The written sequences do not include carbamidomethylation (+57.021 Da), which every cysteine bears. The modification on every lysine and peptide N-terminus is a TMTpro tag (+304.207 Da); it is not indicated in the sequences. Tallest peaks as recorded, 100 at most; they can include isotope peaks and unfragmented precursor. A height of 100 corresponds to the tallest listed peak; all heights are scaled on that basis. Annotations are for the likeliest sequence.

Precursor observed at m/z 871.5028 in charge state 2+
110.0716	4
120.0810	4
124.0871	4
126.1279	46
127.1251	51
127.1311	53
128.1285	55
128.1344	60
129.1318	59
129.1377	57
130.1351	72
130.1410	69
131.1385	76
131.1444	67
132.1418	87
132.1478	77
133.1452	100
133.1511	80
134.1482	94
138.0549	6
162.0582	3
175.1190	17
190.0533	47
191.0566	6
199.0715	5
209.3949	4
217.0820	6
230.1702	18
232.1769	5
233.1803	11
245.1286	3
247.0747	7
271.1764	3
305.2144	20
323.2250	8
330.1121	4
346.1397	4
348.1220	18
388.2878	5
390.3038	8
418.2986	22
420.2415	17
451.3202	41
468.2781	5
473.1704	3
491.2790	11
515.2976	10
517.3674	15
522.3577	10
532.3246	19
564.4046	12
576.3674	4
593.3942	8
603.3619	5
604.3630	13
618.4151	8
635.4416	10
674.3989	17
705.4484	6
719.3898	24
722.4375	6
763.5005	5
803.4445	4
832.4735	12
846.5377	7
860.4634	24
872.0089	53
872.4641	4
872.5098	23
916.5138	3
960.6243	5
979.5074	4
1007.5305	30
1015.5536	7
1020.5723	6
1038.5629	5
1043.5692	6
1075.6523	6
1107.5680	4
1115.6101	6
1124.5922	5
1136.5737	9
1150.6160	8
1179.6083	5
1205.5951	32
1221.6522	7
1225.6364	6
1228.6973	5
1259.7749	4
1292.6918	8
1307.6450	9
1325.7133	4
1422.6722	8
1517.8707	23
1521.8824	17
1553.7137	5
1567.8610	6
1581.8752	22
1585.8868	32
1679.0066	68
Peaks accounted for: 451.3202: y1, 564.4046: y2, 635.4416: y3, 763.5005: y4, 420.2415: b1, 491.2790: b2, 604.3630: b3, 719.3898: b4, 832.4735: b5, 979.5074: b6, 1107.5680: b7, 618.4151: y3-NH3, 846.5377: y5-CH4SO, 1043.5692: b7-CH4SO, 576.3674: a3, 305.2144: intact tag, 126.1279: reporter ion, 127.1251: reporter ion, 127.1311: reporter ion, 128.1285: reporter ion, 128.1344: reporter ion, 129.1318: reporter ion, 129.1377: reporter ion, 130.1351: reporter ion, 130.1410: reporter ion, 131.1385: reporter ion, 131.1444: reporter ion, 132.1418: reporter ion, 132.1478: reporter ion, 133.1452: reporter ion, 133.1511: reporter ion, 134.1482: reporter ion
Top hit: DAIDLM(ox)QALK 0.99
PTMs: oxidation on M6
Molecular formula: C64[13C]14H134N14[15N]4O23S
Share of listed intensity explained: 62%
Protein: Valacyclovir hydrolase isoform X1 (BPHL, A0A9F2KVY8)
Position in protein: 120-129
Organism: Python bivittatus
Observed mass: 1740.991 Da
Residues whose order the peaks leave open: none

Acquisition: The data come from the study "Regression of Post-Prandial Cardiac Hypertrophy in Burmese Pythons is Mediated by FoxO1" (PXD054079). Organism: Python bivittatus. The sample: material: heart ventricle tissue; mixed: pooled feeding timepoints (TMT multiplex). Protease for the digest: trypsin. Instrument of acquisition: Q Exactive HF-X. Fragment m/z values are singly charged equivalents where a charge could be assigned, and as recorded otherwise.